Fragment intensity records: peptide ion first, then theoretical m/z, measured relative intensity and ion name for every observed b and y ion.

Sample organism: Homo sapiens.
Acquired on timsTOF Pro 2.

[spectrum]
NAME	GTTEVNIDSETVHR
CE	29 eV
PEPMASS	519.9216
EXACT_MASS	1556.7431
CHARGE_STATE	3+
m/z (Th)	I	annotation
364.688	23	y6 2+
512.294	54	y4
585.299	32	y10 2+
700.344	71	y12 2+
715.362	69	b7
728.369	36	y6
830.389	39	b8
843.396	100	y7
956.480	24	y8
1070.522	49	y9

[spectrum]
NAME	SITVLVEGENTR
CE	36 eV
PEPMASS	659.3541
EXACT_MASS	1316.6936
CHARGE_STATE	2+
m/z (Th)	I	annotation
302.171	52	b3
390.210	32	y3
401.239	43	b4
514.324	38	b5
519.252	18	y4
576.274	100	y5
613.392	23	b6
705.316	95	y6
804.385	50	y7
917.469	100	y8
1016.537	35	y9
1117.585	23	y10

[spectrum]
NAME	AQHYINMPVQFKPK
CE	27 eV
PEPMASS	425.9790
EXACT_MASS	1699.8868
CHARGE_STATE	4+
m/z (Th)	I	annotation
244.166	44	y2
337.162	97	b3
372.261	76	y3
422.258	55	y7 2+
487.778	100	y8 2+
500.225	42	b4
519.329	28	y4
613.309	52	b5
647.388	45	y5
727.352	42	b6
729.372	40	b12 2+
746.456	44	y6
843.509	66	y7
858.393	72	b7

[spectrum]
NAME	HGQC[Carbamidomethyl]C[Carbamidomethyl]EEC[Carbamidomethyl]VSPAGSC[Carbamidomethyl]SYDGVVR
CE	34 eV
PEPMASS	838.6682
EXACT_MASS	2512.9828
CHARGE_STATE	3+
m/z (Th)	I	annotation
274.187	27	y2
451.150	38	b7 2+
478.219	43	y8 2+
483.177	42	b4
521.735	35	y9 2+
531.165	32	b8 2+
545.304	15	y5
550.245	35	y10 2+
580.700	41	b9 2+
585.764	27	y11 2+
624.216	100	b10 2+
634.290	42	y12 2+
643.208	18	b5
677.806	26	y13 2+
708.367	62	y6
772.250	35	b6
795.400	27	y7
901.293	19	b7
903.819	28	b16 2+
955.430	25	y8
1042.462	14	y9
1042.864	15	b18 2+
1061.323	20	b8
1099.484	20	y10
1160.392	15	b9
1160.458	3	y20 2+
1170.521	14	y11
1247.424	10	b10
1267.574	26	y12
1354.606	10	y13
1415.514	10	b12

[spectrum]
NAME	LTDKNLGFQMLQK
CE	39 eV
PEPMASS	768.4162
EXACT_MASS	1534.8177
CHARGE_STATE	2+
m/z (Th)	I	annotation
215.139	41	b2
275.171	71	y2
330.166	62	b3
388.255	50	y3
458.261	32	b4
519.296	90	y4
572.304	82	b5
647.354	53	y5
685.388	100	b6
742.409	4	b7
794.423	27	y6
851.444	36	y7
889.478	32	b8
964.528	72	y8
1017.536	8	b9
1078.571	43	y9
1148.577	37	b10
1261.661	50	b11

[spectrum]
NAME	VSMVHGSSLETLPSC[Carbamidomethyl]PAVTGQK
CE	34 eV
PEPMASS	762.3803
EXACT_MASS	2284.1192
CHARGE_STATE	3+
m/z (Th)	I	annotation
430.718	44	y8 2+
433.241	38	y4
514.247	44	b10 2+
522.761	100	y10 2+
532.309	36	y5
564.771	66	b11 2+
579.303	36	y11 2+
603.346	51	y6
611.297	31	b6
621.313	61	b12 2+
698.329	61	b7
700.399	65	y7
860.429	25	y8
877.416	16	b17 2+
898.445	41	b9
947.461	31	y9
1027.488	15	b10
1044.514	47	y10
1128.535	30	b11
1241.620	18	b12
1258.646	19	y12

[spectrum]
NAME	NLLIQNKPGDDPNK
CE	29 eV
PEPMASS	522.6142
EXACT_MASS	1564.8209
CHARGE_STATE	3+
m/z (Th)	I	annotation
228.134	55	b2
341.218	77	b3
358.208	78	y3
556.770	95	y10 2+
582.361	28	b5
613.312	90	y11 2+
645.284	50	y6
669.854	100	y12 2+
726.396	68	y13 2+
742.337	84	y7
870.432	46	y8
984.474	45	y9
1112.533	53	y10

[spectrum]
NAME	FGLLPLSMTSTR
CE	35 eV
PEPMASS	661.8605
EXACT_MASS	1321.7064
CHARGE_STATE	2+
m/z (Th)	I	annotation
318.181	100	b3
528.318	41	b5
641.402	30	b6
682.319	45	y6
795.403	56	y7
892.456	65	y8
1005.540	30	y9
1175.645	23	y11

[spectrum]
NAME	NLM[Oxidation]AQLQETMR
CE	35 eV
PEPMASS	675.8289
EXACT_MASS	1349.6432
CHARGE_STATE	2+
m/z (Th)	I	annotation
306.159	81	y2
375.170	43	b3
407.207	56	y3
446.207	87	b4
536.250	67	y4
574.265	77	b5
664.308	100	y5
687.349	49	b6
905.451	30	y7
976.488	52	y8
1123.523	52	y9
1236.608	46	y10

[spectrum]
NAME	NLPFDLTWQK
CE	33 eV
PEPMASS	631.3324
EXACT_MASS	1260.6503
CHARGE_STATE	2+
m/z (Th)	I	annotation
325.187	59	b3
461.251	68	y3
562.298	49	y4
587.282	22	b5
675.382	49	y5
790.409	47	y6
801.414	10	b7
937.478	48	y7
987.493	34	b8
1034.531	100	y8